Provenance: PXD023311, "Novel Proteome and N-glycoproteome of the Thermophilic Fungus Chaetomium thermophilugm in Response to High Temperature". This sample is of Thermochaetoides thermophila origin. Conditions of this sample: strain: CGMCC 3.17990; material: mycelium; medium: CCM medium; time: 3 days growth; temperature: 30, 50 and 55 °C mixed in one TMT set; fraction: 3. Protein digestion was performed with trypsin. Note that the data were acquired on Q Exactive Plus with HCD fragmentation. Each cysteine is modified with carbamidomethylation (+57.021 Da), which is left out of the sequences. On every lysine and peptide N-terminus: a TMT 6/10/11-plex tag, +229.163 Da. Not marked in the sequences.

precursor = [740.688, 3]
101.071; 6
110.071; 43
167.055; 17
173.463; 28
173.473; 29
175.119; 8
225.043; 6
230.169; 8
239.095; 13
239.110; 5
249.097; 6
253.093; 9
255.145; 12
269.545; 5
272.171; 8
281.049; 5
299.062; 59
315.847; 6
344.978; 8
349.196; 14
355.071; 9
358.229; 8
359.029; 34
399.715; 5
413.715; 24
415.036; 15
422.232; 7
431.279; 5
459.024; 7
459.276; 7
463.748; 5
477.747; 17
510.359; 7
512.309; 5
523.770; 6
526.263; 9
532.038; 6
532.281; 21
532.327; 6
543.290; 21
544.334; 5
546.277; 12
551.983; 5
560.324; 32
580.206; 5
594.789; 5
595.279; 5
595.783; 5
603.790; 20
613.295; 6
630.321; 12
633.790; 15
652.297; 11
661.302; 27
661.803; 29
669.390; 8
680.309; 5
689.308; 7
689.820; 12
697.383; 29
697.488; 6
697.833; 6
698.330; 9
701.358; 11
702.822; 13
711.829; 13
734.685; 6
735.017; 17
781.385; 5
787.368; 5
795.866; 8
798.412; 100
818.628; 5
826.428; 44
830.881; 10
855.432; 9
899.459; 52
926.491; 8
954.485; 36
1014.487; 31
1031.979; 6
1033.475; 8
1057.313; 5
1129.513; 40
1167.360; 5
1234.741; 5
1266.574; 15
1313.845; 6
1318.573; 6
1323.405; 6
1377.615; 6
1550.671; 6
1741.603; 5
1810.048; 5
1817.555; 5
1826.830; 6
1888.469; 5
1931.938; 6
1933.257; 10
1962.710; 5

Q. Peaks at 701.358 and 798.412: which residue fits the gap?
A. Observed 97.054, residue mass 97.053, matched to proline (P).

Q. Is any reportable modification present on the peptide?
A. No, there is none to report.

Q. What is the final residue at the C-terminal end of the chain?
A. Arginine, R.

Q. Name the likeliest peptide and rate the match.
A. QTTHEQHDDTPASPSSPR
Confidence in the match: 99%

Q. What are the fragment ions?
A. y1 175.119, y2 272.171, y5 543.290, y6 630.321, y7 701.358, y8 798.412, y9 899.459, y10 1014.487, y11 1129.513, y12 1266.574, y12++ 633.790, b1 358.229, b2 459.276, b3 560.324, b4 697.383, b4++ 349.196, b5 826.428, b5++ 413.715, b6 954.485, b6++ 477.747, b7++ 546.277, b8++ 603.790, b9++ 661.302, b10++ 711.829, b12++ 795.866, y2-NH3 255.145, y5-NH3 526.263, y6-NH3 613.295, y8-NH3 781.385, y13-NH3 1377.615, y13-NH3++ 689.308, b8-H2O++ 594.789, b8-NH3++ 595.279, b9-H2O++ 652.297, b10-H2O++ 702.822, a2 431.279, a3 532.327, a4 669.390, a6 926.491, precursor-H2O+++ 734.685, precursor-NH3+++ 735.017, internal HD 253.093, Imm-Q 101.071, Imm-H 110.071, tag ion 230.169, b8-NH3++ iso1 595.783, b9++ iso1 661.803

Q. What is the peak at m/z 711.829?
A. The ion b10++ accounts for m/z 711.829: the first 10 residues (QTTHEQHDDT), charge 2+.